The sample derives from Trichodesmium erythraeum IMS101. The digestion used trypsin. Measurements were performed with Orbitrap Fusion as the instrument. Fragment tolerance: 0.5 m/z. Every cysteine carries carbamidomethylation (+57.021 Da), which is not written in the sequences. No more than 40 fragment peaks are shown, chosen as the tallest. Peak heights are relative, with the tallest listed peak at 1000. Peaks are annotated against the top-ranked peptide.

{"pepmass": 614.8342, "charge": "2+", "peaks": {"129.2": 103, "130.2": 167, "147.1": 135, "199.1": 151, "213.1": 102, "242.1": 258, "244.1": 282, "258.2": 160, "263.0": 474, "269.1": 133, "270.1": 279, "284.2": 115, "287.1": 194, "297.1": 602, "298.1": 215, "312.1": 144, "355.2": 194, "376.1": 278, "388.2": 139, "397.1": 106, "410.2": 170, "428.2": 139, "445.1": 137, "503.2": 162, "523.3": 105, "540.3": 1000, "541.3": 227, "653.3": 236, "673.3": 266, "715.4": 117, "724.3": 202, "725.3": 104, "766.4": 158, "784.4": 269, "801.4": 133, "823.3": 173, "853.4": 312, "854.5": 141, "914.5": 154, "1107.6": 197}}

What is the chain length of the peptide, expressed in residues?
11 amino acid residues.

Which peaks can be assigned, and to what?
147.1 (y1) | 244.1 (y2) | 263.0 (b2) | 355.2 (y3-NH3) | 376.1 (b3) | 445.1 (b4-H2O) | 540.3 (y5) | 541.3 (y5 isotope) | 653.3 (y6) | 766.4 (y7) | 853.4 (y8) | 854.5 (y8 isotope)

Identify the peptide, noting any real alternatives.
M(ox)DLSLIPAQPK (0.99)

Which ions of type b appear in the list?
b2 and b3.

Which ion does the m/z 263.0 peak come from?
The signal at m/z 263.0 is annotated b2: the first 2 residues (MD), charge 1+.

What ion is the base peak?
You are looking at y5 at m/z 540.3, which corresponds to the last 5 residues (PAQPK), charge 1+.

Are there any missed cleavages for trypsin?
No missed sites.